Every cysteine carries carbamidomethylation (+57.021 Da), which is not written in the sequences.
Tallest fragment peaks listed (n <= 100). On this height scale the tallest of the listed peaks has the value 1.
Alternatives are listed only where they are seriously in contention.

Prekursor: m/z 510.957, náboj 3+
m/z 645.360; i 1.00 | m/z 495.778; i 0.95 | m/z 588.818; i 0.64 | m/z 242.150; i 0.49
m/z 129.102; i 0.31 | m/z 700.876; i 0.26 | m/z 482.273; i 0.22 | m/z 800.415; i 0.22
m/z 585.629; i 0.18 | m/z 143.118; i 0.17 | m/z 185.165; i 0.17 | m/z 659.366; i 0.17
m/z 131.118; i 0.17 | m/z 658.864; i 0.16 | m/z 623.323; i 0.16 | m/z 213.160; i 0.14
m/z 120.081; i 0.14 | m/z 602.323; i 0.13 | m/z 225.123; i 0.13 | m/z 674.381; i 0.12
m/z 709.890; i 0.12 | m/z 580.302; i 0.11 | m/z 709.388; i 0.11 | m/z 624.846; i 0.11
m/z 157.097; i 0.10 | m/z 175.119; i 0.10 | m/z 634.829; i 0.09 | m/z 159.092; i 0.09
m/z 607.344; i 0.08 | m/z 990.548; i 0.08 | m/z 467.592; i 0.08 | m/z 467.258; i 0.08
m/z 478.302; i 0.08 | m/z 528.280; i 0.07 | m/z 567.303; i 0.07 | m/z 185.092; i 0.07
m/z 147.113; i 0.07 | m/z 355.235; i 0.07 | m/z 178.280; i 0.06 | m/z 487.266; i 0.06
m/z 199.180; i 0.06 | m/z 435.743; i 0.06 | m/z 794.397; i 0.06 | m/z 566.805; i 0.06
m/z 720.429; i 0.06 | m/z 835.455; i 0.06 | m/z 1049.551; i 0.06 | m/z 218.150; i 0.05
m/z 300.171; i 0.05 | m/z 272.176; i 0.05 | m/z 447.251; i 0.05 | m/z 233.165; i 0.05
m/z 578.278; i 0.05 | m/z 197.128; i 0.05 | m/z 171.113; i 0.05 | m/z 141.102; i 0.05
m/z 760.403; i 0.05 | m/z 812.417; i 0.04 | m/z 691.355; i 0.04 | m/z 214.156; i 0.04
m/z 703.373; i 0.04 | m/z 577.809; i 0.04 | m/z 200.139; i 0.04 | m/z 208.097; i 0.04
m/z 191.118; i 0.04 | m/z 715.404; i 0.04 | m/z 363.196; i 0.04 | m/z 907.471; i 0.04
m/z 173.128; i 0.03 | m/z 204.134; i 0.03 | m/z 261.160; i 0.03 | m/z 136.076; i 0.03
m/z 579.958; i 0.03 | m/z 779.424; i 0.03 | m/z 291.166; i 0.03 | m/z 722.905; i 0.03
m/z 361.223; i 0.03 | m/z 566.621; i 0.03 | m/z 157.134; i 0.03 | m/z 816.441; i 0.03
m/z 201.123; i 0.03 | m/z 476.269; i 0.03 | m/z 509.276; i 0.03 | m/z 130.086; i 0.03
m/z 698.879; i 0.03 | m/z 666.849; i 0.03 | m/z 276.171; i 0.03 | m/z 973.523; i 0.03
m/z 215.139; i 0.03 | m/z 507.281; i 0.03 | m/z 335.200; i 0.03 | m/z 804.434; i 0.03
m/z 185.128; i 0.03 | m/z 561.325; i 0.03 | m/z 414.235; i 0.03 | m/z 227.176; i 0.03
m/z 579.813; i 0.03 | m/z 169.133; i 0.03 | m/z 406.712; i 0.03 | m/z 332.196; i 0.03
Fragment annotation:
* 136.076 = immonium Y
* 159.092 = immonium W
* 173.128 = internal SI-CO
* 175.119 = y1
* 201.123 = internal SI
* 214.156 = a2
* 225.123 = b2-NH3
* 242.150 = b2
* 272.176 = internal IW-CO
* 300.171 = internal IW
* 355.235 = b3
* 447.251 = y8++
* 487.266 = y9-NH3++
* 495.778 = y9++
* 579.813 = y10-H2O++
* 580.302 = y10-NH3++
* 588.818 = y10++
* 645.360 = y11++
* 700.876 = y12-NH3++
* 709.388 = y12++
* 709.890 = y12++ isotope
* 973.523 = y9-NH3
* 990.548 = y9
Best hit: LQIWPGYAASIRR
P(correct): 99%
Not ruled out: none in contention
Calculated monoisotopic mass: 1529.8467 Da; Explained intensity: 46%; Protein: Piwi-like protein 2 (Piwil2, Q8CDG1); Position in protein: 355-367; Measured neutral mass: 1529.849 Da

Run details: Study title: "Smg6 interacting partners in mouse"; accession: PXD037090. Species: Mus musculus. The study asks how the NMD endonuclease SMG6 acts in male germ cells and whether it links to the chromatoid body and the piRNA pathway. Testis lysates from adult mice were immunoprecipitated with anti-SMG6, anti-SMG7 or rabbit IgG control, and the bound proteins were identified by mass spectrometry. Experimental condition: material: chromatoid body from testis; genotype: Smg6 germ-cell conditional knockout (Ngn3-Cre); extract: DDX4 immunoprecipitation (chromatoid body isolation). Protein digestion was performed with trypsin. The spectra come from LTQ Orbitrap Elite, and fragmentation was by HCD.